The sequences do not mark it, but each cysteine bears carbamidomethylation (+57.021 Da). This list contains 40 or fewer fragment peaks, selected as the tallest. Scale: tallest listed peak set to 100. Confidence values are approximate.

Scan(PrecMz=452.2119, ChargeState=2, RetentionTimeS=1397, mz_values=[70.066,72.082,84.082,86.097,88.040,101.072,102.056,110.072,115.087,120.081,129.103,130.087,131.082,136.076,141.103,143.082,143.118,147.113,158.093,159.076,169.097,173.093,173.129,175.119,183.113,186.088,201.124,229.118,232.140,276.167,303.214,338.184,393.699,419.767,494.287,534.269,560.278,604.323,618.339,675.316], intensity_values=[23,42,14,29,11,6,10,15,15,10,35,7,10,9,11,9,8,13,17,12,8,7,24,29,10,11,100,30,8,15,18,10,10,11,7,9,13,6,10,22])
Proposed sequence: DLDAQEGR
Assignment confidence: 98%
Modified residues: none; Elemental formula: C35H58N12O16; Calculated mass: 902.4094 Da; Mass error: -0.1 ppm; Matched intensity: 38%; Source protein: Uncharacterized protein (Esi_0029_0139, D7FVF2); Protein positions: 157-164; Stretches of unproven order: D1-L2, A4-E6
Assigned peaks: a(2) 201.124, b(2) 229.118, y(1) 175.119, Imm-L/I 86.097, y(1)-17 158.093, y(5) 560.278, a(1) 88.040, Imm-E 102.056, y(2) 232.140, Imm-Q 101.072

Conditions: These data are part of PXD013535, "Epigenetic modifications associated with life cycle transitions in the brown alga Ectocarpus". Origin (species): Ectocarpus siliculosus. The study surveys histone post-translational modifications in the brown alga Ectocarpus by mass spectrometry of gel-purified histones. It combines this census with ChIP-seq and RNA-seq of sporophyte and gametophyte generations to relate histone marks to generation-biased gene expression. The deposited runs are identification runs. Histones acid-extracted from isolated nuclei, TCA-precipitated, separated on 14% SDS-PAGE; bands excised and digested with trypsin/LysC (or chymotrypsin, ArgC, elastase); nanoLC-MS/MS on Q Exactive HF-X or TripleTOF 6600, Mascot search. Recorded for this sample: strain: Ec32; material: histones from isolated nuclei; extract: acid-extracted histones, SDS-PAGE gel band, protease digest. The protease used was trypsin. The fragmentation method was HCD, and the measurements were made on Q Exactive HF-X.